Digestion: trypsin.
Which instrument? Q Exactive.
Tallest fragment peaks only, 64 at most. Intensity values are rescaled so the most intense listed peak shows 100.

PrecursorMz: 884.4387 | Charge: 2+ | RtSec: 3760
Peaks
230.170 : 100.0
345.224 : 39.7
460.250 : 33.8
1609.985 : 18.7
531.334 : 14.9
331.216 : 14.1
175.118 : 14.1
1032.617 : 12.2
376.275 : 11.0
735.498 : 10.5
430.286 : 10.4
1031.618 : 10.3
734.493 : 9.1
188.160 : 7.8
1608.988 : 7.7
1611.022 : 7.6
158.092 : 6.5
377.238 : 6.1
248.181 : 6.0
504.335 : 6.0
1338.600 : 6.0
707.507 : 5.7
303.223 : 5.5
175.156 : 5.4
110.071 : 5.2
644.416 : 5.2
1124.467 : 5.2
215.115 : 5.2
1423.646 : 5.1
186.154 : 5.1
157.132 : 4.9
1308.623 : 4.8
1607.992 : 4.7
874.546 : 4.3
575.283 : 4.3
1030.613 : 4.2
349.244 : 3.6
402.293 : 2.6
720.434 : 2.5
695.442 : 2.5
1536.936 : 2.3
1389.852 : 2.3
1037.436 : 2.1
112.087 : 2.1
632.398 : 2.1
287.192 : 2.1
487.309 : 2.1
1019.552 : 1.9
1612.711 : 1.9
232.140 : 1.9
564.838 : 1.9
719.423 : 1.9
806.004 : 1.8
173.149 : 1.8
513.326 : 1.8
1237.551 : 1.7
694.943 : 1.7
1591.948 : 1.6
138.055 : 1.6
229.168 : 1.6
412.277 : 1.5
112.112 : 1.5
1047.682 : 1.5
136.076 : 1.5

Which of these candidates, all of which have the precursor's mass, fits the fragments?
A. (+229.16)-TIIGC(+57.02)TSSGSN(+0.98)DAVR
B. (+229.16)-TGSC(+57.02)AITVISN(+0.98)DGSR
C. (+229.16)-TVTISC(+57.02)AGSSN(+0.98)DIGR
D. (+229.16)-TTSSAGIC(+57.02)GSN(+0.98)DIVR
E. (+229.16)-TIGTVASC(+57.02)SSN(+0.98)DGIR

C; (+229.16)-TVTISC(+57.02)AGSSN(+0.98)DIGR.

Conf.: 0.99
Assigned peaks:
175.118 → y1+
232.140 → y2+
345.224 → y3+
460.250 → y4+
575.283 → y5+
1037.436 → y10+
1124.467 → y11+
1237.551 → y12+
1338.600 → y13+
331.216 → b1+
430.286 → b2+
531.334 → b3+
644.416 → b4+
1019.552 → b8+
1308.623 → b11+
1423.646 → b12+
158.092 → y1-NH3+
215.115 → y2-NH3+
412.277 → b2-H2O+
513.326 → b3-H2O+
303.223 → a1+
402.293 → a2+
112.087 → imm R-NH3
230.170 → whole tag